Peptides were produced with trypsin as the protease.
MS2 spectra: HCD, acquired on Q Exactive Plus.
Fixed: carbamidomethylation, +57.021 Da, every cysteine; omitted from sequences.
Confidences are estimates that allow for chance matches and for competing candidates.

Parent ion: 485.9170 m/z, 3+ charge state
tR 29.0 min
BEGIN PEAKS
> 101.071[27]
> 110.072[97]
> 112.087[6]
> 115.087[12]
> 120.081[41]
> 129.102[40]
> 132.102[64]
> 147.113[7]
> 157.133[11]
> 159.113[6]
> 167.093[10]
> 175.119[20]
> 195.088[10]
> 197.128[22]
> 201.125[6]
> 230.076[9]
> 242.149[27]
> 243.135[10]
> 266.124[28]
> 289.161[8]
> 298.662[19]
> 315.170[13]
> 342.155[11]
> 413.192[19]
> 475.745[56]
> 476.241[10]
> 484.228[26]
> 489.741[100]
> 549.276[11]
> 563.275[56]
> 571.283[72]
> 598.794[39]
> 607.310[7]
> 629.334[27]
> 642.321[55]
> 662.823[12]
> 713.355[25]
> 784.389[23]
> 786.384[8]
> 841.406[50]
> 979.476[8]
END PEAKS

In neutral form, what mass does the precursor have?
Applying (m/z − 1.00728) × 3 yields 1454.729 Da.

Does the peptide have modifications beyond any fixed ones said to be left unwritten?
None to report.

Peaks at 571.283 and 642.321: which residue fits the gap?
A difference of 71.038 is observed; it matches alanine (A), residue mass 71.037.

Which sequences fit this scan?
LRDADAAAGHFAQI
Match probability: 99%

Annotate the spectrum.
489.741: b10++, 110.072: H immonium, 571.283: b5, 132.102: y1, 563.275: b11++, 642.321: b6, 120.081: F immonium, 598.794: b12++, 266.124: internal AGH, 101.071: Q immonium, 242.149: y2-H2O, 484.228: internal HFAQ, 713.355: b7, 784.389: b8, 413.192: internal AGHF, 662.823: b13++, 342.155: internal GHF, 243.135: y2-NH3, 167.093: internal GH-CO, 195.088: internal GH, 112.087: R-NH3 immonium

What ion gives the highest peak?
m/z 489.741 is identified as b10++, representing the first 10 residues (LRDADAAAGH), charge 2+.